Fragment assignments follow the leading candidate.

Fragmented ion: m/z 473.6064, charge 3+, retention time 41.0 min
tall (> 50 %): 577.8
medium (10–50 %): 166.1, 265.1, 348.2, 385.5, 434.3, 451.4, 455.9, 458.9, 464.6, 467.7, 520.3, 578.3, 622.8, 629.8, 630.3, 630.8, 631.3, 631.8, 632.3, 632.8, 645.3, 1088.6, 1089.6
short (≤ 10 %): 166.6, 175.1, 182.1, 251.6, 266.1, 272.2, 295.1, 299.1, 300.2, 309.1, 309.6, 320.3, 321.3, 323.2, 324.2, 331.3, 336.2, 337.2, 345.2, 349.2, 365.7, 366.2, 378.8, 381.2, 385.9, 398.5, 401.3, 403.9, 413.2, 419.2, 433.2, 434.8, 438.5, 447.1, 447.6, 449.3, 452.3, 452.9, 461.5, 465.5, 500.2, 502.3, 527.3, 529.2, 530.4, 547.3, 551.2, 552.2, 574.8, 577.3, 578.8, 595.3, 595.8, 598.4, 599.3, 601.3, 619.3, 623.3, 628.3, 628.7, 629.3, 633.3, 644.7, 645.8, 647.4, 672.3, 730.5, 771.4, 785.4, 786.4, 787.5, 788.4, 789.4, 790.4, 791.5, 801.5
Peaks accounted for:
* 175.1 = y1 +R
* 331.3 = y2 +R
* 166.1 = y2²⁺
* 547.3 = y4 +TD
* 345.2 = y6²⁺ +AA
* 433.2 = b1 +(+304.21)-Q
* 520.3 = b2 +S
* 730.5 = b4 +PL
* 801.5 = b5 +A
* 1088.6 = b8 +ATD
* 622.8 = b9²⁺ +R
* 502.3 = b2-H2O
* 599.3 = b3-H2O
* 467.7 = parent-H2O³⁺
* 1089.6 = b8+i
Likeliest peptide: (+304.21)-QSPLAATDRR - 0.99
Modified residues: a TMTpro tag on the N-terminus
Elemental formula: C53[13C]7H104N18[15N]2O19
Calculated mass: 1417.7962 Da
Precursor mass error: +0.8 ppm
Explained intensity: 21%
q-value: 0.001
Protein: 5'-deoxynucleotidase (KY5_3241, A0A291Q990)
Residues: 42-51
Residues whose order the peaks leave open: P3-L4, T7-D8

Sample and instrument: Taxonomy: Streptomyces formicae. Recorded for this sample: material: whole-cell biomass; medium: SFM agar; time: 5 days growth. Digestion enzyme: trypsin. These are CID spectra acquired on Orbitrap Eclipse. The fragment scans are low resolution (about ±0.5 m/z).